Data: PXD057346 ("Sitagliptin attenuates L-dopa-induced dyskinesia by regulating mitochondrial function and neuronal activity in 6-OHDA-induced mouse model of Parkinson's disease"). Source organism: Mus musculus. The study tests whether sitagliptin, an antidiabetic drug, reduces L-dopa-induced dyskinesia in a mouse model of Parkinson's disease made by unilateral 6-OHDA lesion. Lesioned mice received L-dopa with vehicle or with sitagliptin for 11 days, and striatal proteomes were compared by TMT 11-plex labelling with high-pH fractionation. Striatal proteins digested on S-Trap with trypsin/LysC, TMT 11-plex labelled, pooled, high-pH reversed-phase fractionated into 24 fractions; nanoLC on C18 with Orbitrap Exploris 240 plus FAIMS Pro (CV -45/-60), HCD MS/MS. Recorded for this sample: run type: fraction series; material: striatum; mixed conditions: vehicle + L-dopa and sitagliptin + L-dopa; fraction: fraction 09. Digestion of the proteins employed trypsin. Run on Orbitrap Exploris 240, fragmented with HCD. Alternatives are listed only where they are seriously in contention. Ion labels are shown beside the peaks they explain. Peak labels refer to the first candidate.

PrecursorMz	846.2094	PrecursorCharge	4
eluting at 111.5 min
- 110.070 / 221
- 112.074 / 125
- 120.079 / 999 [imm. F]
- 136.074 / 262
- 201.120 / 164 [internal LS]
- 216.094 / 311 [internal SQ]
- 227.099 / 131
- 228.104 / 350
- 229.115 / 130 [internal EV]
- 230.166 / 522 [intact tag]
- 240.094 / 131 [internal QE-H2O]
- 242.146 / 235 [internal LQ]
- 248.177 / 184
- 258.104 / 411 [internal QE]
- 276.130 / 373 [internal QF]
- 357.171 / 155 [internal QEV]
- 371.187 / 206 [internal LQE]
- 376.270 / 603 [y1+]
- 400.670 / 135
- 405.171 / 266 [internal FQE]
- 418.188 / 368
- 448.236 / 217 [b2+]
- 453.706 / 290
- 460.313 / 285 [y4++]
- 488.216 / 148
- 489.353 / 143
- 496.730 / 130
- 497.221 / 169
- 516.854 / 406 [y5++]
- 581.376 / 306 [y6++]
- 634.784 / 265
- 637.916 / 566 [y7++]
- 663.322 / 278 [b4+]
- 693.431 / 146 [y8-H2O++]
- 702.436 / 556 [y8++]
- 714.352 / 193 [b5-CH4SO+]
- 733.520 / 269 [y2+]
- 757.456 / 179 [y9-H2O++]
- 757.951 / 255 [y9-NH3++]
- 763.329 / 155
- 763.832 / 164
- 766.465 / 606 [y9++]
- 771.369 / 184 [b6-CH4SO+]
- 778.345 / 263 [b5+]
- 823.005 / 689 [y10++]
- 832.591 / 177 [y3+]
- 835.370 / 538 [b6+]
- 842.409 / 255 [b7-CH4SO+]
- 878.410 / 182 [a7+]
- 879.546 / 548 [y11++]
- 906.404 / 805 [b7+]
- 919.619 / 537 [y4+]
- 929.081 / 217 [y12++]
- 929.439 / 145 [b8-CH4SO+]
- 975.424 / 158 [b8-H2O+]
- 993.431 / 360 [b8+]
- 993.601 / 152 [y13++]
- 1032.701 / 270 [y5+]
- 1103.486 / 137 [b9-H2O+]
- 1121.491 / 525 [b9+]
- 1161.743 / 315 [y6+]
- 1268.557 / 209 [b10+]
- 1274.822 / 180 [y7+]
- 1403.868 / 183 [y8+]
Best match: [TMT6plex]-AM[Oxidation]SQDGASQFQEVILQELELSVK[TMT6plex]K[TMT6plex]
Probability: 0.99
Formula: C140[13C]12H252N33[15N]3O47S | Matched intensity: 83% | Protein match: UTP--glucose-1-phosphate uridylyltransferase (Ugp2, Q91ZJ5) | Residues: 11-34 | Neutral mass: 3380.808 Da